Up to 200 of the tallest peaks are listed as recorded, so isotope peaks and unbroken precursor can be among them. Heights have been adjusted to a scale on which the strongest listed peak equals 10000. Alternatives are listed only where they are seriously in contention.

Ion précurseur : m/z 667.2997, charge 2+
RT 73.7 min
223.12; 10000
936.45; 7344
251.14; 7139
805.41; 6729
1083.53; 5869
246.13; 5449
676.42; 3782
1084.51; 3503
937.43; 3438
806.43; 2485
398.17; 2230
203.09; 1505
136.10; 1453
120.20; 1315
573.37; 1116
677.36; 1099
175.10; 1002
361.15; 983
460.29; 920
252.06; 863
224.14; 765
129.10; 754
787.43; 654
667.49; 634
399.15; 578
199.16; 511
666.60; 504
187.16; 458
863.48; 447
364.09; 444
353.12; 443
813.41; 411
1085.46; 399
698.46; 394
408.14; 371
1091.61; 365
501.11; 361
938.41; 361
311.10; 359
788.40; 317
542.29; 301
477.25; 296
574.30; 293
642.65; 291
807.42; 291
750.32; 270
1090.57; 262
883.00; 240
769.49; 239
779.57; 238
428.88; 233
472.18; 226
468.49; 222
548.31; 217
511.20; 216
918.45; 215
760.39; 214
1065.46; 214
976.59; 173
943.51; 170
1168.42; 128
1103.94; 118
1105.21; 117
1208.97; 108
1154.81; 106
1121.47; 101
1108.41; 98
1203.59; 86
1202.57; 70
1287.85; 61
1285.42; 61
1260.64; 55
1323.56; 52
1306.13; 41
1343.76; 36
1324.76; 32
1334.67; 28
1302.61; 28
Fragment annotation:
* 223.12 = a2
* 936.45 = y8
* 251.14 = b2
* 805.41 = y7
* 1083.53 = y9
* 246.13 = y2
* 676.42 = y6
* 1084.51 = y9 isotope
* 937.43 = y8 isotope
* 806.43 = y7 isotope
* 398.17 = b3
* 136.10 = immonium Y
* 120.20 = immonium F
* 573.37 = y5
* 677.36 = y6 isotope
* 175.10 = y1
* 361.15 = y3
* 460.29 = y4
* 787.43 = y7-18
* 399.15 = b3 isotope
* 542.29 = y9^2+
* 574.30 = y5 isotope
* 511.20 = b4-18
* 918.45 = y8-18
* 1065.46 = y9-18
Best match: SYFMECLVDAR
Match confidence: very high
Modified residues: none
Monoisotopic mass: 1332.5842 Da
Bond coverage: 9 of 10
Measured neutral mass: 1332.585 Da

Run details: Sampled organism(s): Mus musculus. For digestion, trypsin was used. Run on Orbitrap Fusion, fragmented with HCD. Fragment m/z values are accurate only to about 0.5.